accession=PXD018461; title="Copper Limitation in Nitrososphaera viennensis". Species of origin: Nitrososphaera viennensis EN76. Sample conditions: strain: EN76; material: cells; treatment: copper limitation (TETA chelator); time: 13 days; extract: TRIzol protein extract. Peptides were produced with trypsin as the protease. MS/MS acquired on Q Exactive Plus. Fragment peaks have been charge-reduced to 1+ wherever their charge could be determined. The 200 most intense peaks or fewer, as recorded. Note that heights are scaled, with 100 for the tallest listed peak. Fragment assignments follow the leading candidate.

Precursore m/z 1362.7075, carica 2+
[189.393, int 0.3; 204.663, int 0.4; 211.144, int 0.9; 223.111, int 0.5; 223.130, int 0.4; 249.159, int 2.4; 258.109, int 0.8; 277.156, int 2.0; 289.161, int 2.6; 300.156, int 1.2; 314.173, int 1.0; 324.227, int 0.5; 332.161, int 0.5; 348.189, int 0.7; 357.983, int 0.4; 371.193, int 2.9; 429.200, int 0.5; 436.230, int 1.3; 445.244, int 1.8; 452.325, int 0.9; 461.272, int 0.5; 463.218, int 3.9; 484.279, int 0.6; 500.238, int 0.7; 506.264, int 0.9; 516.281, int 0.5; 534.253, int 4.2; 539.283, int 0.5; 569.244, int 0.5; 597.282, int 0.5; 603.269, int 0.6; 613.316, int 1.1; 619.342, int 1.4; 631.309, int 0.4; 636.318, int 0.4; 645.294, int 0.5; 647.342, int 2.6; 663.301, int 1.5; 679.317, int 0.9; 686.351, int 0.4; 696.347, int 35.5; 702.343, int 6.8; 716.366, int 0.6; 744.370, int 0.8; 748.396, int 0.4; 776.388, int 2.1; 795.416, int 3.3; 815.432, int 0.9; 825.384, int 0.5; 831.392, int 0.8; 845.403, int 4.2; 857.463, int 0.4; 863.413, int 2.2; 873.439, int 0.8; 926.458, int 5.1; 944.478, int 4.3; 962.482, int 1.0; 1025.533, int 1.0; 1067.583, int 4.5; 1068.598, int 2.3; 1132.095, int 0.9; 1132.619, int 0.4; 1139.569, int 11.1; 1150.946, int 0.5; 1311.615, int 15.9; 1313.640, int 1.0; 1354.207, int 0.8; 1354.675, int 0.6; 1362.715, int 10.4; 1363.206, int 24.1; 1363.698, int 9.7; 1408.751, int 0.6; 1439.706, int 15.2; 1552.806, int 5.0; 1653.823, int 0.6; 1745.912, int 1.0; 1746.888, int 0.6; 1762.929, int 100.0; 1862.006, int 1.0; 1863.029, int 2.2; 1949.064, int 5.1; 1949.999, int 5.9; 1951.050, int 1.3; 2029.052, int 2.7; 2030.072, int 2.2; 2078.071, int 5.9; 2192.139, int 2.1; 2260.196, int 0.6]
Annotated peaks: 289.161 y3 +GGR | 436.230 y4 +F | 696.347 y6 +PY | 795.416 y7 +V | 926.458 y8 +M | 1025.533 y9 +V | 1139.569 y10 +N | 1311.615 y12 +GD | 1439.706 y13 +K | 1552.806 y14 +I | 1762.929 y16 +PL | 1862.006 y17 +V | 2078.071 y19 +ES | 277.156 b2 +YL | 348.189 b3 +A | 463.218 b4 +D | 534.253 b5 +A | 647.342 b6 +L | 776.388 b7 +E | 863.413 b8 +S | 962.482 b9 +V | 2029.052 b19 | 679.317 y6-17 | 1745.912 y16-17 | 845.403 b8-18 | 944.478 b9-18 | 249.159 a2 | 506.264 a5 | 619.342 a6 | 1354.207 prec-17^2+ | 1362.715 prec^2+ | 211.144 internal PL | 258.109 internal ADA | 300.156 internal LAD | 314.173 internal ALE | 324.227 internal PLI | 371.193 internal LADA | 429.200 internal DALE | 452.325 internal PLIK | 1363.206 prec^2+ M+1 | 1363.698 prec^2+ M+2
Candidate: YLADALESVPLIKGDNVMVPYFGGR
Probability correct: 99%
PTMs: none
Elemental formula: C125H194N30O36S
Share of listed intensity explained: 84%
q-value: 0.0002
Protein match: AAA family ATPase, CDC48 subfamily protein (cdc48-6, A0A060HU21)
Protein positions: 112-136
Stretches of unproven order: Y1-L2, P10-L11, G14-D15, P20-Y21, G23-R25